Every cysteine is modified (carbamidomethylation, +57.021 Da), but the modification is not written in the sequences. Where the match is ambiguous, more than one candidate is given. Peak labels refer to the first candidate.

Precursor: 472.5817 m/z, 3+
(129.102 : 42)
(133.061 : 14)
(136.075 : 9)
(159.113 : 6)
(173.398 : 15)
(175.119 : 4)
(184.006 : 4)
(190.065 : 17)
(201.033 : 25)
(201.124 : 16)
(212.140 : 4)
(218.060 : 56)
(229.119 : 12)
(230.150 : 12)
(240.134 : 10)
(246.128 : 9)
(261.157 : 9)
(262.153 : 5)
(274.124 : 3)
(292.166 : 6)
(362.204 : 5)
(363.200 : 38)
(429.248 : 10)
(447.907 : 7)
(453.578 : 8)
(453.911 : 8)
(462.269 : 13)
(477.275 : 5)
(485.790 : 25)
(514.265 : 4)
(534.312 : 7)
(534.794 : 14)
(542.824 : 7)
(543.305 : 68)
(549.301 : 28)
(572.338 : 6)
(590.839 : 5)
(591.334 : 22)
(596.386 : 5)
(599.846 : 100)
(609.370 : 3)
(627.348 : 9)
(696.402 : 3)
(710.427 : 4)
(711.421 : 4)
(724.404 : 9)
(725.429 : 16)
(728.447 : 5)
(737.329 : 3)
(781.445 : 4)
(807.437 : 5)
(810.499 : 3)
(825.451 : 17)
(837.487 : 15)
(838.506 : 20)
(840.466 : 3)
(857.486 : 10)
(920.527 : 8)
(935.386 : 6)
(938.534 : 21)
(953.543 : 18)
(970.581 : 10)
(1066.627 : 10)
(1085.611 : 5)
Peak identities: 133.061 (y(1) +N); 261.157 (y(2) +K); 362.204 (y(3) +T); 572.338 (y(5) +PI); 728.447 (y(6) +R); 857.486 (y(7) +E); 429.248 (y(7)++); 970.581 (y(8) +I); 485.790 (y(8)++); 1085.611 (y(9) +D); 543.305 (y(9)++); 599.846 (y(10)++ +L); 453.578 (y(11)+++ +C); 218.060 (b(2) +GC); 710.427 (y(6)-H2O); 711.421 (y(6)-NH3); 840.466 (y(7)-NH3); 953.543 (y(8)-NH3); 477.275 (y(8)-NH3++); 534.794 (y(9)-NH3++); 590.839 (y(10)-H2O++); 591.334 (y(10)-NH3++); 190.065 (a(2)); 201.124 (int. LD-CO); 212.140 (int. TK-H2O); 229.119 (int. LD); 230.150 (int. TK); 246.128 (int. CL-CO); 274.124 (int. CL); 514.265 (int. DIER); 453.911 (y(11)+++ isotope)
Ranked matches:
#1 GCLDIERPITKN (prob. 99%)
Theoretical neutral mass: 1414.7238 Da
Precursor error: -0.4 ppm
Explained intensity: 56%
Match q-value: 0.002
From protein: Phage tail sheath protein (FEAC_28460, A0A0D8FR14)
Position in protein: 367-378
Protein's organism: Ferrimicrobium acidiphilum
Neutral mass: 1414.723 Da
Cleavage: one end was not made by the enzyme

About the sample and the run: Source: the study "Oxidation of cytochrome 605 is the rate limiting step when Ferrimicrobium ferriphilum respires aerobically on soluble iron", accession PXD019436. Biological source: Ferrimicrobium acidiphilum DSM 19497. The sample: run type: fraction series; strain: DSM 19497; material: cells; fraction: basic reverse phase fraction 06. The peptides result from digestion with trypsin. The fragmentation method was HCD, and the measurements were made on Orbitrap Fusion.